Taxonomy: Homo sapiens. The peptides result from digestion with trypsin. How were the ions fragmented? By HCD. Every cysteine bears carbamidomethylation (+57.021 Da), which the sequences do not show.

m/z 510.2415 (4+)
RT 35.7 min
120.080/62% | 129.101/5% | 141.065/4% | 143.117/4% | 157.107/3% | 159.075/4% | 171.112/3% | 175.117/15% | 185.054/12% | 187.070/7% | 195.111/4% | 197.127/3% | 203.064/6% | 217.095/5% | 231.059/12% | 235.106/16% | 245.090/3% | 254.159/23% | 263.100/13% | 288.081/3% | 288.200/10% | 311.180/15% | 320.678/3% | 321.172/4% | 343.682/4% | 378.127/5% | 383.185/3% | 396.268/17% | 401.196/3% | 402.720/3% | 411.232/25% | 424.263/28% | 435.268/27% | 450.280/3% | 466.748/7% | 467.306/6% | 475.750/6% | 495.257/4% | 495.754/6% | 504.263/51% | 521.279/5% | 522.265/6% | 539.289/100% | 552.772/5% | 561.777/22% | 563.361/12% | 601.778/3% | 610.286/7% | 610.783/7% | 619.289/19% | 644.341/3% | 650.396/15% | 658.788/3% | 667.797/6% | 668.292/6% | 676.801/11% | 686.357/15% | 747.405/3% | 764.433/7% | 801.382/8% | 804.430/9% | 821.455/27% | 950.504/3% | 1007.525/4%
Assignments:
  175.117 y1 +R
  288.200 y2 +L
  435.268 y3 +F
  563.361 y4 +K
  650.396 y5 +S
  764.433 y6 +N
  821.455 y7 +G
  411.232 y7^2
  950.504 y8 +E
  475.750 y8^2
  1007.525 y9 +G
  504.263 y9^2
  561.777 y10^2 +D
  619.289 y11^2 +D
  676.801 y12^2 +D
  254.159 b2 +RP
  311.180 b3 +G
  424.263 b4 +L
  539.289 b5 +D
  686.357 b6 +F
  343.682 b6^2
  801.382 b7 +D
  401.196 b7^2
  157.107 y1-H2O
  747.405 y6-NH3
  804.430 y7-NH3
  402.720 y7-NH3^2
  466.748 y8-H2O^2
  495.257 y9-H2O^2
  495.754 y9-NH3^2
  552.772 y10-H2O^2
  610.286 y11-H2O^2
  667.797 y12-H2O^2
  668.292 y12-NH3^2
  521.279 b5-H2O
  522.265 b5-NH3
  396.268 a4
  143.117 int(GL-CO)
  159.075 int(GE-CO)
  171.112 int(GL)
  187.070 int(GE)
  203.064 int(DD-CO)
  231.059 int(DD)
  235.106 int(DF-CO)
  263.100 int(DF)
  288.081 int(DDG)
  378.127 int(DFD)
  120.080 immonium F
  610.783 y11-H2O^2 isotope
What it could be:
1. RPGLDFDDDGEGNSKFLR | 99%
Modified residues: none; Calculated mass: 2036.9552 Da; Precursor error: -9.0 ppm; Intensity explained: 92%; Organism: Homo sapiens; Order not fixed by the main ion series: R1-P2